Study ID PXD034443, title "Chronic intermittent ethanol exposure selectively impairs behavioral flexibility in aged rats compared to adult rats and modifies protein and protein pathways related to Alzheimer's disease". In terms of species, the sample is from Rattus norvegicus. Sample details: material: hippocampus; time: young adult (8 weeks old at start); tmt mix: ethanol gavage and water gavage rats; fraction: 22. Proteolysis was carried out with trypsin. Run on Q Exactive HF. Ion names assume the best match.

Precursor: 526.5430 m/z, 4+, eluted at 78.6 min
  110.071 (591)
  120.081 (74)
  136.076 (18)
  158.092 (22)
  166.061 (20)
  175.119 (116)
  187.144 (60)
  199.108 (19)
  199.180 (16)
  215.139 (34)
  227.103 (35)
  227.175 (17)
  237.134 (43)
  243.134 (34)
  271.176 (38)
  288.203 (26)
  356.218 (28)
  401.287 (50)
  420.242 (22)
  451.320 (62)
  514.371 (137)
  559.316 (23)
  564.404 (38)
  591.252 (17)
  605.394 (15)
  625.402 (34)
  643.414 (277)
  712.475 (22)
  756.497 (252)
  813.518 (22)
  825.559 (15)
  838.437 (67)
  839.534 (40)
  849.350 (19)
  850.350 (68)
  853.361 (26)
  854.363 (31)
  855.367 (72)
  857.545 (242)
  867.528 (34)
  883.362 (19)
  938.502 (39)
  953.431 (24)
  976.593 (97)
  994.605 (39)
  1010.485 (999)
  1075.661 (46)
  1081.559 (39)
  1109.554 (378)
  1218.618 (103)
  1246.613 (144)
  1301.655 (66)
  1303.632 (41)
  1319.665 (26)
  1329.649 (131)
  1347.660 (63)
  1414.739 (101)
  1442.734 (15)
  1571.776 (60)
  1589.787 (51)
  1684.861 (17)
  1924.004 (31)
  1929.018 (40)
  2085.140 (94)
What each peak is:
immonium H	110.07
immonium F	120.08
y1-NH3	158.09
y1	175.12
int(TL-CO)	187.14
int(LL-CO)	199.18
int(TL)	215.14
int(LL)	227.18
int(VH)	237.13
int(LE)	243.13
y2-NH3	271.18
y2	288.20
int(LEL)	356.22
y3	401.29
b1	420.24
y4	514.37
b2-NH3	559.32
y5-H2O	625.40
y5	643.41
y6	756.50
b4	838.44
y7-H2O	839.53
y7	857.55
y8-H2O	976.59
y8	994.61
b6	1010.49
y9-H2O	1075.66
a7	1081.56
b7	1109.55
a8	1218.62
b8	1246.61
a9	1319.67
b9-H2O	1329.65
b9	1347.66
b10-H2O	1442.73
b11-H2O	1571.78
b11	1589.79
b12-H2O	1684.86
Proposed peptides:
  (+304.21)-DRFDGDVHTLELLLR (prob. 99%)
Mass error: -0.8 ppm
Backbone bonds with an ion: 11 of 14
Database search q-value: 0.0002
Source protein: AarF domain containing kinase 5 (Adck5, G3V9I7)
Measured neutral mass: 2102.143 Da
Order taken from the database: R2-D4, G5-D6